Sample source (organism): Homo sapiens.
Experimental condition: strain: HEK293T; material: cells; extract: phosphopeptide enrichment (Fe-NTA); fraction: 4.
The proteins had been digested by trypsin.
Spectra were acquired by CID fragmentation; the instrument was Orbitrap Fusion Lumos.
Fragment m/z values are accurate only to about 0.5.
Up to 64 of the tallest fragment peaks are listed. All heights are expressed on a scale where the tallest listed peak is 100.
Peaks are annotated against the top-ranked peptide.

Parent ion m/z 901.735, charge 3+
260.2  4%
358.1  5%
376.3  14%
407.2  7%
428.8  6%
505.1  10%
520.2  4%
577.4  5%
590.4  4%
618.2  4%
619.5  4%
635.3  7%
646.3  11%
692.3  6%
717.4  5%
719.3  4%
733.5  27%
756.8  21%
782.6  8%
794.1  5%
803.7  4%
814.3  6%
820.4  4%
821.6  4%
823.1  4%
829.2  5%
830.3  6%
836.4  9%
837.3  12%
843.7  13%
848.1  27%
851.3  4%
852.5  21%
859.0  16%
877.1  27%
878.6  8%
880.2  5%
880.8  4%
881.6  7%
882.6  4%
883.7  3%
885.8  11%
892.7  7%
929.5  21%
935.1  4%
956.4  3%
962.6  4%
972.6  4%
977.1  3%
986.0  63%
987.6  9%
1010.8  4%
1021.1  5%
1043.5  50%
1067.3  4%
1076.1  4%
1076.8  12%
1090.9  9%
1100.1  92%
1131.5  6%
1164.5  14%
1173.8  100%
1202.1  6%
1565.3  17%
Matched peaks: 358.1 [y3 +GS(+79.97)D] | 505.1 [y4 +F] | 733.5 [y6 +DL] | 1076.8 [y9 +DDI] | 756.8 [b10²⁺] | 929.5 [b13²⁺ +DDD] | 986.0 [b14²⁺ +I] | 1043.5 [b15²⁺ +D] | 1100.1 [b16²⁺ +L] | 1173.8 [b17²⁺ +F] | 260.2 [y3-H3PO4] | 977.1 [b14-H2O²⁺]
Matches:
1. (+229.16)-K(+229.16)PATPAEDDEDDDIDLFGS(+79.97)D 99%
Formula: C106[13C]8H174N23[15N]2O48P; Precursor neutral mass: 2702.183 Da; Termini: one end was not made by the enzyme; Stretches of unproven order: K1-E10, G18-D20